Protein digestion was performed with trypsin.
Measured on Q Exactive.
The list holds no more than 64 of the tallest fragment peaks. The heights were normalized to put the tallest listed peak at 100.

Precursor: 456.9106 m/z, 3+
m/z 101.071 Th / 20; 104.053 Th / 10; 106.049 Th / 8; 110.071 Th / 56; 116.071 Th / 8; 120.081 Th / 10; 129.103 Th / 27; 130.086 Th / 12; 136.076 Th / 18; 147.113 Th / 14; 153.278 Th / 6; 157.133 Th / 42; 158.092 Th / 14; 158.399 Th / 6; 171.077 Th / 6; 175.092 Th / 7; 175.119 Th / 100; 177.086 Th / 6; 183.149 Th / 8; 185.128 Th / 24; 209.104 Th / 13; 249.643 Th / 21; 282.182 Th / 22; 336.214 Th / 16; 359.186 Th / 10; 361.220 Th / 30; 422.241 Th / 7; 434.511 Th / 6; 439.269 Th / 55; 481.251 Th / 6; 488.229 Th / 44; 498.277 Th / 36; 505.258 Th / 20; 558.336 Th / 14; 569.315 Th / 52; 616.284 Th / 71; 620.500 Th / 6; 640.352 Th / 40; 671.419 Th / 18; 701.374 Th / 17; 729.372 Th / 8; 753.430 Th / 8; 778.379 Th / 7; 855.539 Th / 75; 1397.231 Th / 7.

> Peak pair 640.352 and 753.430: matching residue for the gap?
Difference 113.078, in line with leucine or isoleucine (L/I) (residue mass 113.084).

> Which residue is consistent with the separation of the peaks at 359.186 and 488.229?
The interval measures 129.043 and matches glutamate (E), residue mass 129.043.

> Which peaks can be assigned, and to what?
175.119 is y1 +R | 361.220 is y3 +SV | 498.277 is y4 +H | 249.643 is y4++ | 569.315 is y5 +A | 640.352 is y6 +A | 753.430 is y7 +L | 359.186 is b3 +RMA | 488.229 is b4 +E | 616.284 is b5 +Q | 729.372 is b6 +L | 158.092 is y1-NH3 | 481.251 is y4-NH3 | 701.374 is a6 | 157.133 is int. LA-CO | 185.128 is int. LA | 209.104 is int. AH | 101.071 is imm. Q | 104.053 is imm. M | 110.071 is imm. H

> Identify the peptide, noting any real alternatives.
RMAEQLAAHSVR (0.99)

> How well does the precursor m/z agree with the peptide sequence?
Theory gives m/z 456.9103; the error is then +0.6 ppm.